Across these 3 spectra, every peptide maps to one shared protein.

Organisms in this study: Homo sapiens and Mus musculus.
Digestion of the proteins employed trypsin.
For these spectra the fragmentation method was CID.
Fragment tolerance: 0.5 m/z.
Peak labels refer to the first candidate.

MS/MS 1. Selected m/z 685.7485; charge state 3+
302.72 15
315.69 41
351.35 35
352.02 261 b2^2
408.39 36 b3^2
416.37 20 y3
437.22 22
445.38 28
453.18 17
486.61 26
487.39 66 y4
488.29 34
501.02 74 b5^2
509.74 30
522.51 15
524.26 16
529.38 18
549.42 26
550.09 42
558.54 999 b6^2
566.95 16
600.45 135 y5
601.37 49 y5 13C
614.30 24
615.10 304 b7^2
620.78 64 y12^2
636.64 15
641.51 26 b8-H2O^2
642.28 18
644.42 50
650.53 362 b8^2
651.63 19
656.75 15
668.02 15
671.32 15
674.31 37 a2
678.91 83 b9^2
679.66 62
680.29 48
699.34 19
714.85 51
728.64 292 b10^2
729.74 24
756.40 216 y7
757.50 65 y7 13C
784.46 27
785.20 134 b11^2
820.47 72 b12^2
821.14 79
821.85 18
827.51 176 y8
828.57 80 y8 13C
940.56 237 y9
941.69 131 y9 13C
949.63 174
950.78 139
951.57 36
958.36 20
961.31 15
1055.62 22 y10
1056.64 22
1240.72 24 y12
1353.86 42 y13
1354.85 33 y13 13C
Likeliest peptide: (tmt)-K(tmt)DLGQDLAGVIAIQR
Posterior probability: 0.99

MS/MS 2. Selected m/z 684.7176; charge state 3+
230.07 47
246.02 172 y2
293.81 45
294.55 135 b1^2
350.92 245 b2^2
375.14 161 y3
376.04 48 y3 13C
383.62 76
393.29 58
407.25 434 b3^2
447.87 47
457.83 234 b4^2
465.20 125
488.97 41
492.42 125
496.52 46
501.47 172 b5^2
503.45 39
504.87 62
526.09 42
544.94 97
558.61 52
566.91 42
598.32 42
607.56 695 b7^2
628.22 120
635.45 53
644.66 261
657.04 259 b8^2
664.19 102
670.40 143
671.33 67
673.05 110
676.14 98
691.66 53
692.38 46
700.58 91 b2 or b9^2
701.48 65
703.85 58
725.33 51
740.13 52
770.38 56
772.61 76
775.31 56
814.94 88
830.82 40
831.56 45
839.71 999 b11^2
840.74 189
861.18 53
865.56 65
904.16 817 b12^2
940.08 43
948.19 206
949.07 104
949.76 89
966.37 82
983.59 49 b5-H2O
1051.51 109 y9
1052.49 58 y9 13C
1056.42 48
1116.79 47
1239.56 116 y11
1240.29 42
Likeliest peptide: (tmt)-K(tmt)LLTSPDVSYDEAR
Posterior probability: 0.99

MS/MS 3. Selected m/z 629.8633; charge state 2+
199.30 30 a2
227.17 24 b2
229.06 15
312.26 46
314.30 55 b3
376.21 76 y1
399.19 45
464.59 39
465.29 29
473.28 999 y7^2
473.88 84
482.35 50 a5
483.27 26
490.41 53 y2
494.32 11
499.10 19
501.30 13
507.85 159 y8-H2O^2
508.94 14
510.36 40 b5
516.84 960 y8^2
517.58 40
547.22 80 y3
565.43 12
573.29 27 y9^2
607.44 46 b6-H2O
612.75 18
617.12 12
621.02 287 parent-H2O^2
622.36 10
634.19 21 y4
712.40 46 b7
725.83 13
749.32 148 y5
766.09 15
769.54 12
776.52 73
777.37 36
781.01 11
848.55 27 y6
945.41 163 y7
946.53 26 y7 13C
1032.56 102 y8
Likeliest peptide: ILSPVDSGNK(tmt)
Posterior probability: 0.99

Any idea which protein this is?
Spectrin beta chain, erythrocytic (Sptb, P15508, Mus musculus).